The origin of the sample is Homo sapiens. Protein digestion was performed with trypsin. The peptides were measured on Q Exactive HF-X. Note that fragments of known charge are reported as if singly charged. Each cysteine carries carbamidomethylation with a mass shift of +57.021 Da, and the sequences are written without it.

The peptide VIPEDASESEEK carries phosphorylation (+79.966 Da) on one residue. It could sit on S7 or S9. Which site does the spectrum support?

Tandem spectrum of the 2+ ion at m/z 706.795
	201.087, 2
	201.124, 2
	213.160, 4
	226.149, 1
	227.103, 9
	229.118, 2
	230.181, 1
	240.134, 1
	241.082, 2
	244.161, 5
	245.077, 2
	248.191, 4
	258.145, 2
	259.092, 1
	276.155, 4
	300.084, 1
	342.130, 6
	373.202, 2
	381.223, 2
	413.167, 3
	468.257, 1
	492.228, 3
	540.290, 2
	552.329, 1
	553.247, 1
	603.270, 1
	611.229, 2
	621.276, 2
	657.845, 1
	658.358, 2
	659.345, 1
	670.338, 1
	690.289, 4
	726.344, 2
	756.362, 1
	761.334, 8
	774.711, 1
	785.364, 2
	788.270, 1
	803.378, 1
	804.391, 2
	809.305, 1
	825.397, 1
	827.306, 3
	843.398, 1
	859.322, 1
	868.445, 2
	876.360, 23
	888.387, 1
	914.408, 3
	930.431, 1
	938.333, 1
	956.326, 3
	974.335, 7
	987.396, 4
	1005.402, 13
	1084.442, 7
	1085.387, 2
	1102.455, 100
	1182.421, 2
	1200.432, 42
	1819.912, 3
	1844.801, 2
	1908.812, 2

The location is S7: VIPEDAS(ph)ESEEK. y(4) at 492.228 and y(5) at 621.276 will fit S7 but will not fit S9.

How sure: very strong
Annotated peaks:
  213.160 b(2)
  227.103 int. PE
  241.082 int. EE-H2O
  245.077 int. ED
  258.145 y(2)-H2O
  259.092 int. EE
  276.155 y(2)
  342.130 int. PED
  413.167 int. PEDA
  492.228 y(4)
  603.270 y(5)-H2O
  621.276 y(5)
  690.289 y(6)-H3PO4
  761.334 y(7)-H3PO4
  788.270 y(6)
  859.322 y(7)
  876.360 y(8)-H3PO4
  956.326 y(8)-H2O
  974.335 y(8)
  1005.402 y(9)-H3PO4
  1102.455 y(10)-H3PO4
  1182.421 y(10)-H2O
  1200.432 y(10)